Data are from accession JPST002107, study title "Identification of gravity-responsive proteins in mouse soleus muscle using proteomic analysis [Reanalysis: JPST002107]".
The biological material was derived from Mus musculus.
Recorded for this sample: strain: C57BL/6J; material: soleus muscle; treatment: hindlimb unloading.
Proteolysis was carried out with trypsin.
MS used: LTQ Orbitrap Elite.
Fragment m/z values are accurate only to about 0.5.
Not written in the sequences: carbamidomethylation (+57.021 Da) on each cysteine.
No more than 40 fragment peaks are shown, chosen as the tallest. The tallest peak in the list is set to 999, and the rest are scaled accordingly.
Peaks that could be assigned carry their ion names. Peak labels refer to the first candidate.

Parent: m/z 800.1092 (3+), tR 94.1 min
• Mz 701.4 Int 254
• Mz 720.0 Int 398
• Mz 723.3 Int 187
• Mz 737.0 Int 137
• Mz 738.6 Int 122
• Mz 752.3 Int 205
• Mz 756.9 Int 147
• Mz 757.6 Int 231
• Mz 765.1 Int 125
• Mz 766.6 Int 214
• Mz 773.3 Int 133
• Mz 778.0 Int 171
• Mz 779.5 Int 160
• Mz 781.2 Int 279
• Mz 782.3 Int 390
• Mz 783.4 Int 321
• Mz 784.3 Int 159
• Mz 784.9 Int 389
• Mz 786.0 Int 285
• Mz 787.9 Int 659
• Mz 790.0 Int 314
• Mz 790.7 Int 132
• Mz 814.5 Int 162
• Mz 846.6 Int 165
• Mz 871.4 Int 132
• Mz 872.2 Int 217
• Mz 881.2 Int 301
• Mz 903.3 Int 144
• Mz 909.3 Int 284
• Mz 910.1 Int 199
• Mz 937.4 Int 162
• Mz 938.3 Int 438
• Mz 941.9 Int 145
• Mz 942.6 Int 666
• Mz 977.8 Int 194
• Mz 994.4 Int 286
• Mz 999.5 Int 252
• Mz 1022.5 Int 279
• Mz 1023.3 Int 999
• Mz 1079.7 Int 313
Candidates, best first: no reliable match
Observed mass: 2397.306 Da